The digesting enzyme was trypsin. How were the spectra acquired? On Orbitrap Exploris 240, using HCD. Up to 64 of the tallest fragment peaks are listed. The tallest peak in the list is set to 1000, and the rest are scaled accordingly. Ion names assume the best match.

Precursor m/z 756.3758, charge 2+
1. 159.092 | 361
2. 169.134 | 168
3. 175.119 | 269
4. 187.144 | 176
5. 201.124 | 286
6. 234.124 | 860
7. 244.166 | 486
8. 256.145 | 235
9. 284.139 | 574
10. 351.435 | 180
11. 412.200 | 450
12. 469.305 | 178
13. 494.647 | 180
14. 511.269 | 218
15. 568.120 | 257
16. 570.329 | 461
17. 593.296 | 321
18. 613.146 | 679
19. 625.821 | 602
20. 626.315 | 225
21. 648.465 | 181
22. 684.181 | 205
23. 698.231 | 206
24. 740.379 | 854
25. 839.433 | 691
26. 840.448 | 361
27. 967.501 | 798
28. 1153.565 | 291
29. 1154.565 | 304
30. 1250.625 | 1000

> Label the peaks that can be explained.
mz,ion
159.092,imm W
175.119,y1
234.124,a2
256.145,int PW-CO
284.139,int PW
412.200,int PWQ
511.269,int PWQV
593.296,y5
625.821,y10 2+
740.379,y6
839.433,y7
967.501,y8
1153.565,b9
1154.565,b9 isotope
1250.625,y10

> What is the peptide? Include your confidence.
NFPWQVFFSSPR
Estimated confidence: confident, 99%

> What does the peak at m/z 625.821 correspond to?
The m/z 625.821 peak is y10 2+, meaning the last 10 residues (PWQVFFSSPR), charge 2+.

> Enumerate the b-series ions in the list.
b9.

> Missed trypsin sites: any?
None were missed.

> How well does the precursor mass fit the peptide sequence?
m/z (calc) = 756.3751; error = +0.9 ppm.